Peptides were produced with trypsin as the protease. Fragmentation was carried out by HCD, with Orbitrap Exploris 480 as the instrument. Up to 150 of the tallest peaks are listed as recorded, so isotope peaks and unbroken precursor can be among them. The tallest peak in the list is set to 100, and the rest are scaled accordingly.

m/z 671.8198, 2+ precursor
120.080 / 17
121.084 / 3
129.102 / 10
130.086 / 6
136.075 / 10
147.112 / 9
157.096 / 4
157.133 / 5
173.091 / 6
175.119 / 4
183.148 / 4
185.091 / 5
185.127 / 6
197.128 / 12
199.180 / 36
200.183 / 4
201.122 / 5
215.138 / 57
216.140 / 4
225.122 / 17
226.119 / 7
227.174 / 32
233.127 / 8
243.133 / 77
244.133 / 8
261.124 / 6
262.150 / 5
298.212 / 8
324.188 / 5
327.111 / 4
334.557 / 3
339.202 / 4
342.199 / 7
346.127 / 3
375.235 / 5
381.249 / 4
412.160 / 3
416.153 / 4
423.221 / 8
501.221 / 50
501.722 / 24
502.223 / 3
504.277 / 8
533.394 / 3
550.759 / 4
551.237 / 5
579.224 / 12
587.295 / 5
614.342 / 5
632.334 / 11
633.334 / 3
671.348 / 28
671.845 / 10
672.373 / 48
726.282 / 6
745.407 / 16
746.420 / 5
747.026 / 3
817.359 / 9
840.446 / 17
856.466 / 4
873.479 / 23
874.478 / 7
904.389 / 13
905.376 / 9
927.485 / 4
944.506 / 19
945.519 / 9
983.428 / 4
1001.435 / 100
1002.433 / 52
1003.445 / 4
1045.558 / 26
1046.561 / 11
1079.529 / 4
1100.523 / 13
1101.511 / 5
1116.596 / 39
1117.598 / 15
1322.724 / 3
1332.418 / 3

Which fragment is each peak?
147.112 (y1), 423.221 (y3), 817.359 (y6), 904.389 (y7), 1001.435 (y8), 501.221 (y8++), 1100.523 (y9), 550.759 (y9++), 243.133 (b2), 342.199 (b3), 129.102 (y1-H2O), 130.086 (y1-NH3), 983.428 (y8-H2O), 225.122 (b2-H2O), 324.188 (b3-H2O), 215.138 (a2), 157.096 (int. PS-CO), 185.091 (int. PS), 197.128 (int. VP), 579.224 (int. PSC(+57.02)AY), 120.080 (imm F), 136.075 (imm Y), 121.084 (imm F M+1), 216.140 (a2 M+1), 244.133 (b2 M+1), 501.722 (y8++ M+1), 502.223 (y8++ M+2), 1002.433 (y8 M+1), 1003.445 (y8 M+2)

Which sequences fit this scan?
ELVPSC(+57.02)AYFEK
Certainty: 99%

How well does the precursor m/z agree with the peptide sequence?
The mass error is -1.8 ppm, as the calculated m/z is 671.8210.

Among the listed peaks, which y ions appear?
y1, y3, y6, y7, y8 and y9.